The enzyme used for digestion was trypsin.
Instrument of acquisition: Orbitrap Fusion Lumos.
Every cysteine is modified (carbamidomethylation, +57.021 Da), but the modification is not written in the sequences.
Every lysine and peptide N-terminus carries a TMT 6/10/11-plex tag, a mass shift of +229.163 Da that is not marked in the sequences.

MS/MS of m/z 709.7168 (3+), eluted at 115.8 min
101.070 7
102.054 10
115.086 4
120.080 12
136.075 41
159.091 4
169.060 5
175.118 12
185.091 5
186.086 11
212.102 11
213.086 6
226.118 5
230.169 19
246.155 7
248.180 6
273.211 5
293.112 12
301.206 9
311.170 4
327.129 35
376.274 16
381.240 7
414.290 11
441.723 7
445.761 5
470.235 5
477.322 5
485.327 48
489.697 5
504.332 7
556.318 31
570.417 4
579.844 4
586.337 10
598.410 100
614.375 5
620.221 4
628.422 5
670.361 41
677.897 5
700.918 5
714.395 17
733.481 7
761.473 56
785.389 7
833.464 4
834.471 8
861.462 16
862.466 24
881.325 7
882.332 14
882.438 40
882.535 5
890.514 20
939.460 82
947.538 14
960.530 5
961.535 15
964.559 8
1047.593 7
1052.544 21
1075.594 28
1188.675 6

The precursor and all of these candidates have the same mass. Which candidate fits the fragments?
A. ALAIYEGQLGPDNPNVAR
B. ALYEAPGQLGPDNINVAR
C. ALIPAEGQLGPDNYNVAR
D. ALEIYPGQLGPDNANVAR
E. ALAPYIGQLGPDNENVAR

ALAIYEGQLGPDNPNVAR (A). Matches among the b and y ions: 19 for A, 4 for B, 4 for C, 4 for D and 5 for E.

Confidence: high
Peak labels: 101.07 (immonium Q), 102.05 (immonium E), 136.08 (immonium Y), 175.12 (y1), 185.09 (internal-PD-CO), 186.09 (internal-GQ), 212.10 (internal-NP), 213.09 (internal-PD), 230.17 (tag ion), 246.16 (y2), 273.21 (a1), 293.11 (internal-YE), 301.21 (b1), 311.17 (internal-PNV), 327.13 (internal-PDN), 414.29 (b2), 441.72 (y8^2), 470.24 (y9^2), 485.33 (b3), 556.32 (y5), 570.42 (a4), 598.41 (b4), 670.36 (y6), 733.48 (a5), 761.47 (b5), 785.39 (y7), 882.44 (y8), 890.51 (b6), 939.46 (y9), 947.54 (b7), 1047.59 (a8), 1052.54 (y10), 1075.59 (b8), 1188.68 (b9)